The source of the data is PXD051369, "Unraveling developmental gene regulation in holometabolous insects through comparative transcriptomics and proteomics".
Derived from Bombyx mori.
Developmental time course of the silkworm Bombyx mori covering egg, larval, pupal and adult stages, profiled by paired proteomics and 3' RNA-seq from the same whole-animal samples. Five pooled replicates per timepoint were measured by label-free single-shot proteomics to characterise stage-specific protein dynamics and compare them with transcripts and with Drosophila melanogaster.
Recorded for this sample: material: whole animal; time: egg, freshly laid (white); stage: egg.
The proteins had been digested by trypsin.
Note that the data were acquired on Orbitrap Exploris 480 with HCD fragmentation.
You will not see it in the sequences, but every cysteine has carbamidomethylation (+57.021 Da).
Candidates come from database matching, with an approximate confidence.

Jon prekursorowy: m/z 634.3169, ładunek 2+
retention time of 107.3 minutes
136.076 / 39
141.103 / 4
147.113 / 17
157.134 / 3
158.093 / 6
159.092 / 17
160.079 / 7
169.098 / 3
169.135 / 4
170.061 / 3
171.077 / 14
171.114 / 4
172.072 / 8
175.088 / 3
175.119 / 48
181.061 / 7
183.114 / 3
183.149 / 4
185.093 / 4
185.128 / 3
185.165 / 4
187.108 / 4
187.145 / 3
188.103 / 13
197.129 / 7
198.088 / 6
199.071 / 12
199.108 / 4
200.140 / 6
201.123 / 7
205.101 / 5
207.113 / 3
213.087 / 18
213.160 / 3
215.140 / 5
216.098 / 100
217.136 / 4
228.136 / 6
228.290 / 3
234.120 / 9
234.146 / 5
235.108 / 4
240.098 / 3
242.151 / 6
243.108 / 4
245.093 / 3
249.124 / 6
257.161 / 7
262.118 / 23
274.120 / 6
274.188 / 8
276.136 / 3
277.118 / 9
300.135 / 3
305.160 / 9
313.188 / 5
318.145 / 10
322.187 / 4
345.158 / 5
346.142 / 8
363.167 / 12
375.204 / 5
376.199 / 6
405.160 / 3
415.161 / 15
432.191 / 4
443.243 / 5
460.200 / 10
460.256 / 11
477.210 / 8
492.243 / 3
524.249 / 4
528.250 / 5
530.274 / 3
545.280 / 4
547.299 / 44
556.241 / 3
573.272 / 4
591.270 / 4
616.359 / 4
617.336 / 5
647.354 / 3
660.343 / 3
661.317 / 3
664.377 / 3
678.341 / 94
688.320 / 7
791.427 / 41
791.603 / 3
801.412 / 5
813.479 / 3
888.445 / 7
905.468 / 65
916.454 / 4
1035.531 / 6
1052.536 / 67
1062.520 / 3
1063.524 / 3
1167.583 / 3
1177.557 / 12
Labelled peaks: 175.119 y(1) +R, 274.188 y(2) +V, 547.299 y(4) +SW, 678.341 y(5) +M, 791.427 y(6) +I, 905.468 y(7) +N, 1052.536 y(8) +F, 216.098 b(2) +TN, 363.167 b(3) +F, 477.210 b(4) +N, 158.093 y(1)-NH3, 257.161 y(2)-NH3, 443.243 y(3)-NH3, 530.274 y(4)-NH3, 661.317 y(5)-NH3, 888.445 y(7)-NH3, 198.088 b(2)-H2O, 199.071 b(2)-NH3, 345.158 b(3)-H2O, 346.142 b(3)-NH3, 573.272 b(5)-NH3, 188.103 a(2), 200.140 int NI-CO, 228.136 int NI, 262.118 int NF, 274.120 int SW, 375.204 int FNI, 405.160 int MSW, 159.092 W immonium
Peptide: TNFNIMSWVR
Match confidence: 99%
Chemical formula: C57H86N16O15S
Explained intensity: 60%
Bond coverage: 7 of 9
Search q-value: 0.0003
Observed mass: 1266.619 Da